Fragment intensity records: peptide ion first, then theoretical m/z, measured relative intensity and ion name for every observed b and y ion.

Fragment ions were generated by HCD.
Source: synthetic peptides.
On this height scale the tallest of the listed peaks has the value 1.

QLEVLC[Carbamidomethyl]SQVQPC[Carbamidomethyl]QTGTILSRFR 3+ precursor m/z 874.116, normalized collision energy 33
175.119 0.190 y1
242.150 0.190 b2
322.187 0.060 y2
371.193 0.250 b3
470.261 0.110 b4
565.320 0.050 y4
718.377 0.430 y12++
782.407 0.170 y13++
831.941 0.190 y14++
895.970 0.100 y15++
939.486 0.740 y16++
1019.501 1.000 y17++
1076.043 0.870 y18++
1125.578 0.440 y19++
1190.099 0.650 y20++
1246.641 0.100 y21++
1435.747 0.090 y12

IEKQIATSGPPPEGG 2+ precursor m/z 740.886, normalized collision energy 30
133.061 0.040 y2
243.134 0.080 b2
359.156 0.390 y4
371.229 0.090 b3
456.209 0.930 y5
464.759 0.070 b9++
499.287 0.260 b4
513.285 0.070 b10++
553.262 1.000 y6
561.811 0.100 b11++
610.283 0.480 y7
612.372 0.300 b5
683.409 0.210 b6
697.315 0.240 y8
784.456 0.160 b7
798.363 0.260 y9
869.400 0.270 y10
871.488 0.090 b8
928.510 0.210 b9
1025.563 0.110 b10
1122.615 0.090 b11
1238.638 0.130 y13

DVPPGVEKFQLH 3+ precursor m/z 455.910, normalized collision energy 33
156.077 1.000 y1
215.103 0.120 b2
269.161 0.100 y2
272.648 0.020 y4++
397.219 0.020 y3
450.751 0.020 y7++
479.261 0.080 y8++
527.788 0.530 y9++
544.288 0.070 y4
576.314 0.510 y10++
672.383 0.030 y5
801.425 0.030 y6
900.494 0.030 y7
957.515 0.030 y8
1054.568 0.040 y9

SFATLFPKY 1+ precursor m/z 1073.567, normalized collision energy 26
235.108 0.020 b2
306.145 0.030 b3
310.176 0.090 y2
407.229 1.000 y3
520.277 0.240 b5
554.297 0.460 y4
667.345 0.260 b6
764.398 0.020 b7
768.429 0.080 y6
839.466 0.050 y7

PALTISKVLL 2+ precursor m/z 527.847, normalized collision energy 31
132.102 0.090 y1
169.097 1.000 b2
245.186 0.250 y2
282.181 0.310 b3
344.254 0.020 y3
356.224 0.030 b7++
383.229 0.190 b4
405.758 0.140 b8++
462.300 0.120 b9++
472.349 0.070 y4
496.313 0.090 b5
559.381 0.230 y5
583.345 0.060 b6
672.465 0.130 y6
711.440 0.160 b7
773.513 0.240 y7
810.508 0.220 b8
886.597 0.190 y8
923.592 0.060 b9
957.634 0.120 y9

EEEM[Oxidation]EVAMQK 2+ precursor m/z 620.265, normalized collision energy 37
147.113 0.400 y1
275.171 0.420 y2
406.212 0.510 y3
426.701 0.030 y7++
477.249 1.000 y4
535.170 0.030 b4
576.317 0.360 y5
705.360 0.330 y6
852.395 0.070 y7
981.438 0.060 y8